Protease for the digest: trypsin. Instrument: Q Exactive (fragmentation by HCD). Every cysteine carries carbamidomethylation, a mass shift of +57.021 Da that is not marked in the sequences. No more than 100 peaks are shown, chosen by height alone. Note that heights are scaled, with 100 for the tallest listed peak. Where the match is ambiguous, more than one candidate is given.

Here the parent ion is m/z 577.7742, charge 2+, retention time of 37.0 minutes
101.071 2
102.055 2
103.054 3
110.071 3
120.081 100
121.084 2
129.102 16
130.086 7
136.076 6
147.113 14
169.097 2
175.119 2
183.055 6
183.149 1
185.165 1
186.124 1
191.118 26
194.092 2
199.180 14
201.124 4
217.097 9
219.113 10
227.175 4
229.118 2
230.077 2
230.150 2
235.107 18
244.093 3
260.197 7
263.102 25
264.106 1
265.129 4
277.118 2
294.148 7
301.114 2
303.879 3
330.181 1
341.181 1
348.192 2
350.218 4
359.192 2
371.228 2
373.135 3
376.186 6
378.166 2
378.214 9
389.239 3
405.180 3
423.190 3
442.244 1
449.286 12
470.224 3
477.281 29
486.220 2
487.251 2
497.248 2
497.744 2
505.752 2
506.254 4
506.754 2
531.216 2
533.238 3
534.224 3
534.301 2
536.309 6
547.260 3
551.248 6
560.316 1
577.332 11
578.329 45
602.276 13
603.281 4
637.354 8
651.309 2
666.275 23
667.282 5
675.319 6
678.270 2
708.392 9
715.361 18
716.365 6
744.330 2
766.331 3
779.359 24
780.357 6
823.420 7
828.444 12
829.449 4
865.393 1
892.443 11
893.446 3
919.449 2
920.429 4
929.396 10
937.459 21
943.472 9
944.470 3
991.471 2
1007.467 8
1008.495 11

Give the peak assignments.
101.07 -> imm. Q | 102.06 -> imm. E | 120.08 -> imm. F | 121.08 -> imm. F isotope | 129.10 -> y1-H2O | 130.09 -> y1-NH3 | 147.11 -> y1 | 199.18 -> int. IL-CO | 201.12 -> int. DI-CO | 227.18 -> int. IL | 229.12 -> int. DI | 230.15 -> y2-CH4SO | 235.11 -> a2 | 244.09 -> int. DQ | 263.10 -> b2 | 264.11 -> b2 isotope | 294.15 -> y2 | 348.19 -> a3 | 359.19 -> y3-CH4SO | 373.14 -> int. DQE | 376.19 -> b3 | 405.18 -> y3-H2O | 423.19 -> y3 | 486.22 -> int. LDQE | 487.25 -> y4-CH4SO | 533.24 -> y4-H2O | 534.22 -> y4-NH3 | 551.25 -> y4 | 602.28 -> y5-CH4SO | 603.28 -> y5-CH4SO isotope | 666.28 -> y5 | 667.28 -> y5 isotope | 715.36 -> y6-CH4SO | 716.37 -> y6-CH4SO isotope | 779.36 -> y6 | 780.36 -> y6 isotope | 828.44 -> y7-CH4SO | 829.45 -> y7-CH4SO isotope | 892.44 -> y7 | 893.45 -> y7 isotope | 943.47 -> y8-CH4SO | 944.47 -> y8-CH4SO isotope | 1007.47 -> y8

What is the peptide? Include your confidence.
FDILDQEM[+15.9949]K
Confidence in the match: 0.99

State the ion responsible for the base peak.
m/z 120.081: imm. F, the immonium ion of phenylalanine.

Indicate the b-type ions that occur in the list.
b2 and b3.

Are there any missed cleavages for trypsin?
Zero.

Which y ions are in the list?
y1, y2, y3, y4, y5, y6, y7 and y8.